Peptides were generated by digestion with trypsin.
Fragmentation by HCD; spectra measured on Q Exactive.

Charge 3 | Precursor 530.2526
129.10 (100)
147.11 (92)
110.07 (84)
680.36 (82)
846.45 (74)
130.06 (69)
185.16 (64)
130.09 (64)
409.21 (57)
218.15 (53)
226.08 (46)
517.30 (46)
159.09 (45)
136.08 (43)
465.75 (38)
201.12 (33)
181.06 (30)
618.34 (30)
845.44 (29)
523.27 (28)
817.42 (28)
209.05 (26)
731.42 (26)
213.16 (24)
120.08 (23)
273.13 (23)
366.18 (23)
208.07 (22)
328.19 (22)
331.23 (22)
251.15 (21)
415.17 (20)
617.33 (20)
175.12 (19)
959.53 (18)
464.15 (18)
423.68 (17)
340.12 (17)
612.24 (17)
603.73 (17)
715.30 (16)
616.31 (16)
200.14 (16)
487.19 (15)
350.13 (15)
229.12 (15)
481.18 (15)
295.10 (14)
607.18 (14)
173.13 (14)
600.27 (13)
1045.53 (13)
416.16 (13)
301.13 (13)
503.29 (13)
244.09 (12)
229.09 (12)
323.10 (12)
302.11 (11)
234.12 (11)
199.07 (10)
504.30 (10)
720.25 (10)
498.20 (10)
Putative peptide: ENNWDLHYGEIAK - confident
PTMs: none | Precursor mass error: +2.6 ppm | Bond coverage: 10 of 12 | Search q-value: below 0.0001 | Neutral mass: 1587.736 Da | Order taken from the database: E1-N2, G9-E10
Ions assigned: y1 = 147.11, y2 = 218.15, y3 = 331.23, y5 = 517.30, y6 = 680.36, y7 = 817.42, y7²⁺ = 409.21, y8²⁺ = 465.75, y9 = 1045.53, y9²⁺ = 523.27, y10²⁺ = 616.31, b2 = 244.09, y1-H2O = 129.10, y1-NH3 = 130.09, y2-H2O = 200.14, y2-NH3 = 201.12, b2-H2O = 226.08, b3-H2O = 340.12, int. NN = 229.09, int. DL = 229.12, int. LH = 251.15, int. NW-CO = 273.13, int. NW = 301.13, int. WD = 302.11, int. YGE = 350.13, int. DLH = 366.18, int. HYGE = 487.19, Imm-H = 110.07, Imm-Y = 136.08, Imm-W = 159.09